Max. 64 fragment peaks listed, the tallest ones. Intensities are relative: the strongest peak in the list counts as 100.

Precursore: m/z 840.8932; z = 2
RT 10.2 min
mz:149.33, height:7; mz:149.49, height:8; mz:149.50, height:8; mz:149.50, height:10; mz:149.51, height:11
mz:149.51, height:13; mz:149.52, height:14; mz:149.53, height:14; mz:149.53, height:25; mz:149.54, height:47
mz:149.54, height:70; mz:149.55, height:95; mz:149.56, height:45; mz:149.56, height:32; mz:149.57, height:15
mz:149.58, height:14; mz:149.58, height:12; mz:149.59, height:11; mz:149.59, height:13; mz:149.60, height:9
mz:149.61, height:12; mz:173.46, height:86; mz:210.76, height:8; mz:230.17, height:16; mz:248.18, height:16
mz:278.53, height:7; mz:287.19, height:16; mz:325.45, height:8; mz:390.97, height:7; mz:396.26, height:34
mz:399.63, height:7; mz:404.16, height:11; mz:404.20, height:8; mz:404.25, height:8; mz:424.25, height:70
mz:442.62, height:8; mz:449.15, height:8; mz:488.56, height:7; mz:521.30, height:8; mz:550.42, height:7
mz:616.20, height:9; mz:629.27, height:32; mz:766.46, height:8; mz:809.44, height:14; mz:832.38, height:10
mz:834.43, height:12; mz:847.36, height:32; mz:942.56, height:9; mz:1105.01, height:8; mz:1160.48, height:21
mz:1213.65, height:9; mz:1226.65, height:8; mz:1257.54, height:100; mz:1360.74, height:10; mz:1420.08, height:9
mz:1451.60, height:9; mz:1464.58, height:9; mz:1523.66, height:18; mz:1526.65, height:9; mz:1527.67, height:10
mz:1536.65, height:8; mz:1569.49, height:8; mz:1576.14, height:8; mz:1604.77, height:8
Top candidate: [TMT6plex]-GHPPSEPC[Carbamidomethyl]GTPC[Carbamidomethyl]R
Reliability: 0.90
Runners-up: none found
Calculated monoisotopic mass: 1679.7711 Da | Precursor mass error: +0.4 ppm | Intensity explained: 29% | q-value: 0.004 | Residues whose order the peaks leave open: P4-E6, P7-R13
Marked peaks: 847.36 [y7], 1160.48 [y10], 1257.54 [y11], 629.27 [y11(2+)], 287.19 [b1], 424.25 [b2], 521.30 [b3], 834.43 [b6], 396.26 [a2], 832.38 [prec-NH3(2+)], 230.17 [intact tag]

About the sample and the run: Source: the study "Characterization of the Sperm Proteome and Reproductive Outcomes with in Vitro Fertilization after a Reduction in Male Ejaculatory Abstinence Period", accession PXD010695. Material from Homo sapiens was analysed. Experimental condition: material: sperm from semen; clinical group: normal. The digestion used trypsin. MS2 spectra: HCD, acquired on Orbitrap Fusion.